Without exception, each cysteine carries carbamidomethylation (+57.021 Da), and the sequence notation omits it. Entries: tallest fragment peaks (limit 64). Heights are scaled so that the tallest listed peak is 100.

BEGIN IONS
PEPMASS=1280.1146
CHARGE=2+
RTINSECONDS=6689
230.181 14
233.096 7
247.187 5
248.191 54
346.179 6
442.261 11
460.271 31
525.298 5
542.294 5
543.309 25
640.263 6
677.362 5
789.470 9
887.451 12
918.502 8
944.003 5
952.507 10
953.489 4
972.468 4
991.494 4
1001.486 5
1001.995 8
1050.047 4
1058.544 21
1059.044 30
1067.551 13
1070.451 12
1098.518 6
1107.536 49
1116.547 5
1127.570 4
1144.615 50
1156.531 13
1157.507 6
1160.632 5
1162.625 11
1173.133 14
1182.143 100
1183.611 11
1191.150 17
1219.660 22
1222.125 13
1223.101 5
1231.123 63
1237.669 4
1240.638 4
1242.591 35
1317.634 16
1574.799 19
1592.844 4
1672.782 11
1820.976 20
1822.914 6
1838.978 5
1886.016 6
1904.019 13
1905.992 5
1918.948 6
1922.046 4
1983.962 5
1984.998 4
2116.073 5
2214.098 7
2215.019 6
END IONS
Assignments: {"248.191": "y2 +PK[Label:2H(4)]", "460.271": "y4 +PD", "887.451": "y8", "1317.634": "y12", "1107.536": "y19(2+)", "233.096": "b2 +TM", "346.179": "b3 +I", "1127.570": "b9", "1242.591": "b10 +D", "1672.782": "b14", "1918.948": "b17 +GGK[Label:2H(4)]", "1156.531": "b20(2+) +T[Phospho]PD", "230.181": "y2-18", "442.261": "y4-18", "543.309": "y5-98", "789.470": "y8-98", "1219.660": "y12-98", "918.502": "y17-98(2+)", "1001.995": "y18-98(2+)", "2116.073": "y19-98", "1058.544": "y19-98(2+)", "1098.518": "y19-18(2+)", "1144.615": "b10-98", "1574.799": "b14-98", "1820.976": "b17-98", "1001.486": "b18-98(2+)", "1231.123": "p-98(2+)", "1059.044": "y19-98(2+) iso1"}
Peptide call: TMIIS[Phospho]PER[Label:13C(6)]LDPFADGGK[Label:2H(4)]T[Phospho]PDPK[Label:2H(4)] (good, 90%)
Formula: C99[13C]6H163[2H]8N27O40P2S
Calculated mass: 2558.2076 Da
Precursor mass error: +2.8 ppm
Share of listed intensity explained: 62%
Protein match: Splicing factor 3B subunit 1 (SF3B1, O75533)
Taxon: Homo sapiens
Precursor neutral mass: 2558.215 Da
Order not fixed by the main ion series: T1-M2, I4-L9, P11-D14, G15-K17, P19-D20, P21-K22

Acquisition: Source organism: Homo sapiens. The sample was digested using trypsin. Instrument: Q Exactive HF-X; fragmentation: HCD.